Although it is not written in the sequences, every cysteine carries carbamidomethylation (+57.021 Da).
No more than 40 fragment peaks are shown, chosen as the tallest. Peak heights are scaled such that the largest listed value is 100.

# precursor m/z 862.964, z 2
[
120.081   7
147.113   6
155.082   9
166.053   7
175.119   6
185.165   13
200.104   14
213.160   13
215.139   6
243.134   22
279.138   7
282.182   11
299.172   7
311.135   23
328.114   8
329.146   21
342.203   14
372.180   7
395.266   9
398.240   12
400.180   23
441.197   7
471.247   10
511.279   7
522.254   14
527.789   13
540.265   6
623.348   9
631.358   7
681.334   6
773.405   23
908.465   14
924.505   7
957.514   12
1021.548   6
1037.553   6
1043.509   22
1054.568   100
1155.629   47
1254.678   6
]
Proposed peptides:
1) VLEESLPPTGAAWNIK | 90%
Modifications: none
Monoisotopic mass: 1723.9145 Da
Matched intensity: 40%
Precursor neutral mass: 1723.913 Da
Residues the ladder does not order: V1-L2, S5-L6, P8-A11, A12-I15
Fragment matches: 147.113 y1 | 185.165 a2 | 200.104 int GAA | 213.160 b2 | 342.203 b3 | 372.180 int LEE | 471.247 b4 | 527.789 y10(2+) | 540.265 b5-H2O | 631.358 y5 | 957.514 y9 | 1037.553 y10-NH3 | 1054.568 y10 | 1254.678 y12

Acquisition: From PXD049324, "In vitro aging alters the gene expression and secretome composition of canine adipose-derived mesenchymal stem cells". Biological source: Canis lupus familiaris. Sample details: strain: adipose-derived mesenchymal stem cells; material: secretome (conditioned culture medium); health: healthy donor; medium: serum-free DMEM low glucose, 48 h; extract: TCA/deoxycholate protein precipitation, trypsin digest. Enzyme: trypsin. The measurements were made on Q Exactive Plus.